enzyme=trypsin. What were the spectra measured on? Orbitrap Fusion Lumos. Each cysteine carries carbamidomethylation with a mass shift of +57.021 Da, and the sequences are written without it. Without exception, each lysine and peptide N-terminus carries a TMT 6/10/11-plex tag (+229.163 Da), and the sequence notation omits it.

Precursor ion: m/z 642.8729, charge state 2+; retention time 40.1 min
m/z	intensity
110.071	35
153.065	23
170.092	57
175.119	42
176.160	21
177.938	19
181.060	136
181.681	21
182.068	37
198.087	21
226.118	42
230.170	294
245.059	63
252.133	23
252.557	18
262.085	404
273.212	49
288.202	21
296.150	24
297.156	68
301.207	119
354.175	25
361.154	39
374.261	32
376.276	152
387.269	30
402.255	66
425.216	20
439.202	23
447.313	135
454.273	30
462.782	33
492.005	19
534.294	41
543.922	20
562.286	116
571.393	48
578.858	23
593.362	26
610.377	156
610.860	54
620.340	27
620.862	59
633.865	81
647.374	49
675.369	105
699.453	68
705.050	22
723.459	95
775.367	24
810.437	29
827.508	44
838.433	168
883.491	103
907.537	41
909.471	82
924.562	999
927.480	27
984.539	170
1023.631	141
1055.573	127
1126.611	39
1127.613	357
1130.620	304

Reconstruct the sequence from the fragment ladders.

Charge 2+ and m/z 642.8729 put the neutral mass of the precursor at 1283.731 Da.

y ladder as read from the C-terminus, with water plus a proton (19.018) as the base:
y1 376.276: +357.258 = K(+229.16)
y2 447.313: +71.037 = A
y3 610.377: +163.064 = Y
y4 723.459: +113.082 = L/I
y5 883.491: +160.032 = C(+57.02)
y6 984.539: +101.048 = T
Last y -> MH+ (whole peptide): 300.20 = A with the terminal +229.16

Series: b; read from: N-terminus; start: a proton (1.007):
b1 301.207: +300.200 = A with the terminal +229.16
b2 402.255: +101.048 = T
b3 562.286: +160.031 = C(+57.02)
b4 675.369: +113.083 = L/I
b5 838.433: +163.064 = Y
b6 909.471: +71.038 = A
Remainder from the last b ion to MH+ minus water: 357.26 = K(+229.16)

Peptide match ATCLYAK; calc. mass 1283.731 Da. Telling L from I takes more than these masses.

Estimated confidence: 99%
Assignments: 230.170: intact tag; 984.539: y6; 838.433: b5; 610.377: y3; 376.276: y1; 447.313: y2; 301.207: b1; 562.286: b3; 675.369: b4; 883.491: y5; 723.459: y4; 909.471: b6; 633.865: precursor-H2O++; 402.255: b2; 273.212: a1; 647.374: a4; 534.294: a3; 374.261: a2; 810.437: a5